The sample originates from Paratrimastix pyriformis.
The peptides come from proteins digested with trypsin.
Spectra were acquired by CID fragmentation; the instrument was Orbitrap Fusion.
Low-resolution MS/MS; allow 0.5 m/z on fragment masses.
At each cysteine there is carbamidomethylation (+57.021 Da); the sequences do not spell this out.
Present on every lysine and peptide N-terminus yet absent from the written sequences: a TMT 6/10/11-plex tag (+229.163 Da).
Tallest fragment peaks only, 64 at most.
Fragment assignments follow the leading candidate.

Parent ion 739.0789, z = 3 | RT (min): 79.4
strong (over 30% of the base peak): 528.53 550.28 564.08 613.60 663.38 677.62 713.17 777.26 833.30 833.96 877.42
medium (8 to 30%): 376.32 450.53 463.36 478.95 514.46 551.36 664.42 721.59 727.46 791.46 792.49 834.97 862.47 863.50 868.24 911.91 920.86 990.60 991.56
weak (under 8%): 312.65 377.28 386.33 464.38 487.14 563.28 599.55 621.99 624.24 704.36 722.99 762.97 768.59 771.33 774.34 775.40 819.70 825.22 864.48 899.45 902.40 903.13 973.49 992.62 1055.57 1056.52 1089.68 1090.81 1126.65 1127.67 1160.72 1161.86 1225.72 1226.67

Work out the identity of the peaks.
312.65 [b4++] | 376.32 [y1] | 377.28 [y1 isotope] | 386.33 [b5++] | 450.53 [b6++] | 463.36 [y2] | 464.38 [y2 isotope] | 478.95 [b7++] | 528.53 [b8++] | 550.28 [y3] | 551.36 [y3 isotope] | 564.08 [b9++] | 613.60 [b10++] | 624.24 [b4] | 663.38 [y4] | 664.42 [y4 isotope] | 677.62 [b11++] | 713.17 [b12++] | 722.99 [y12++] | 771.33 [b5] | 777.26 [b13++] | 791.46 [y5] | 792.49 [y5 isotope] | 833.30 [b14++] | 862.47 [y6] | 863.50 [y6 isotope] | 868.24 [b15-H2O++ or b15-NH3++] | 877.42 [b15++] | 899.45 [b6] | 911.91 [b16-NH3++ or b16-H2O++] | 973.49 [y7-NH3] | 990.60 [y7] | 991.56 [y7 isotope] | 1055.57 [b8] | 1056.52 [b8 isotope] | 1089.68 [y8] | 1126.65 [b9] | 1127.67 [b9 isotope] | 1160.72 [y9] | 1225.72 [b10]

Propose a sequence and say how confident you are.
GAEHFQGVAVQAQISSK, very high, 99%

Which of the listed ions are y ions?
y1, y2, y3, y4, y5, y6, y7, y8, y9 and y12.